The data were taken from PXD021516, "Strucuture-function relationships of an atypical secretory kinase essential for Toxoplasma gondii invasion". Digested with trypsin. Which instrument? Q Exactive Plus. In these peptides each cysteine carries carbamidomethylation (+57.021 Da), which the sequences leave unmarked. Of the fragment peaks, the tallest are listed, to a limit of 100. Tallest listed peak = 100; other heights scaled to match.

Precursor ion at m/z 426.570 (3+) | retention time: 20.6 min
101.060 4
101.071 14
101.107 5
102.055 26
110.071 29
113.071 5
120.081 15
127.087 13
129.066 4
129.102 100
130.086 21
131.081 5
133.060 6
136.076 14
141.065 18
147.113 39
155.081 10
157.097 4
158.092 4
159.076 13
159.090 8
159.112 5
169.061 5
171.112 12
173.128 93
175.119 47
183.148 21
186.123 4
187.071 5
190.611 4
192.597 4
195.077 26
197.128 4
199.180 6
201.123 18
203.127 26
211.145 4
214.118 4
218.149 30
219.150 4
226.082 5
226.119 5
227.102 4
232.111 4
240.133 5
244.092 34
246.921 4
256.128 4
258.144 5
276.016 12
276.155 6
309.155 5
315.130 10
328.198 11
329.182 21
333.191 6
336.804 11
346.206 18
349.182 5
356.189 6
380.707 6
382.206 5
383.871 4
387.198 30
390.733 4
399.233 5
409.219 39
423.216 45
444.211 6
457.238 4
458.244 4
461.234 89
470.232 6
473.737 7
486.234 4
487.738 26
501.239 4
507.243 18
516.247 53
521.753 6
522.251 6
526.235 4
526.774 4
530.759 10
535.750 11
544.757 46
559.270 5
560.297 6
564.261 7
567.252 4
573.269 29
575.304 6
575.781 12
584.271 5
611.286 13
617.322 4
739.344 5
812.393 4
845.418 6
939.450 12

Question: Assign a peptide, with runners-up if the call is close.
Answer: KPLSIQSHPDR
Certainty: 0.99

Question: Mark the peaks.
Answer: 101.07 imm. Q; 101.11 a1; 110.07 imm. H; 158.09 y1-17; 175.12 y1; 383.87 y10^3+; 387.20 y3; 461.23 y8-18^2+; 470.23 y8^2+; 526.77 y9^2+; 575.30 y10^2+; 611.29 y5; 739.34 y6; 939.45 y8